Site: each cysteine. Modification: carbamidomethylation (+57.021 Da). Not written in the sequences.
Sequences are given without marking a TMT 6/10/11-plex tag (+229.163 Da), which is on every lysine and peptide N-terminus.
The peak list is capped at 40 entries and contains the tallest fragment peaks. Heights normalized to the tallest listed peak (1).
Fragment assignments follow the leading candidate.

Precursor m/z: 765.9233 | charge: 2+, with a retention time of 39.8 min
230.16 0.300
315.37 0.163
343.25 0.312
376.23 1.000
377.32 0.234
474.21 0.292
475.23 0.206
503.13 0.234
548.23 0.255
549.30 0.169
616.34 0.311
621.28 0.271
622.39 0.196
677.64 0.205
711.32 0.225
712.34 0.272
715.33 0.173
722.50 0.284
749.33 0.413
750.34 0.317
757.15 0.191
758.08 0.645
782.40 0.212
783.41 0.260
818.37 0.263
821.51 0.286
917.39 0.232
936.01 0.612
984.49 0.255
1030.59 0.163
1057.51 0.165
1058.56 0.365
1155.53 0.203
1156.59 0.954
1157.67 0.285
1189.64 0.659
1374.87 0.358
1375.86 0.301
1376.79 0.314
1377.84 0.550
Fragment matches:
y1	376.23
y3	548.23
y4	711.32
y5	782.40
y7	1057.51
b1	343.25
b2	474.21
b3	621.28
b4	749.33
b8	1155.53
prec-H2O^2	757.15
y1 iso1	377.32
Peptide call: IMFQAYGDK
P(correct): 99%
Formula: C65[13C]8H113N13[15N]2O18S | Precursor mass error: +0.2 ppm | Explained intensity: 29% | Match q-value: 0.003 | Taxon: Homo sapiens | Observed mass: 1529.832 Da | Order taken from the database: G7-D8

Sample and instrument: The sample under study is from Homo sapiens. Sample conditions: material: cells (streptavidin-enriched proximity-labeled proteins); genotype: doxycycline-inducible AT1R-APEX overexpression; extract: biotin-streptavidin enrichment; method: TMT multiplexed labeling, Orbitrap. Digestion: trypsin. Frag. method: CID. Low-resolution MS/MS; allow 0.5 m/z on fragment masses.